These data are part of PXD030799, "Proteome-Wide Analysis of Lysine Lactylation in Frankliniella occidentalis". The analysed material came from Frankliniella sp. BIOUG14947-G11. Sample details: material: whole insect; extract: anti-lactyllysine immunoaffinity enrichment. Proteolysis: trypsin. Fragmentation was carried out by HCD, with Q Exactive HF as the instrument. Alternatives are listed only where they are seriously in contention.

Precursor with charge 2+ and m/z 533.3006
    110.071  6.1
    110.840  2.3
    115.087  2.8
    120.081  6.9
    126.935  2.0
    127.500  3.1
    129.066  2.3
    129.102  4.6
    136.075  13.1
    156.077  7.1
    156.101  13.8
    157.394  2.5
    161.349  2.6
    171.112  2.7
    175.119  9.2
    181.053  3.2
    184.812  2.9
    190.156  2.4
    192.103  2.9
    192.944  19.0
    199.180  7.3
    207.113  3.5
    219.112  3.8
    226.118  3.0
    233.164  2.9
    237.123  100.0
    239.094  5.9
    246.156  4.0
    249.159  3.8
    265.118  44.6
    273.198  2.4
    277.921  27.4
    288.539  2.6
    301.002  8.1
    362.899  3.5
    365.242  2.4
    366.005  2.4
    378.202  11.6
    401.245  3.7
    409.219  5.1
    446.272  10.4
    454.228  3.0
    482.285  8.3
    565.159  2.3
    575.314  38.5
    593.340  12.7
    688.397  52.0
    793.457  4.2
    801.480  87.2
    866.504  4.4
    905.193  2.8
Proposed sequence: TYLLEK(+72.02)AR (0.90)
Mods: lactylation on K6
Cleavages seen: 6 of 7
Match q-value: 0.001
Precursor neutral mass: 1064.587 Da
Order not shown by the fragments: T1-Y2
Ion assignments: {"a2": 237.123, "y6": 801.480, "y5": 688.397, "b2": 265.118, "y4": 575.314, "immonium Y": 136.075, "b3": 378.202, "y3": 446.272, "y1": 175.119, "y2": 246.156, "y6 2+": 401.245}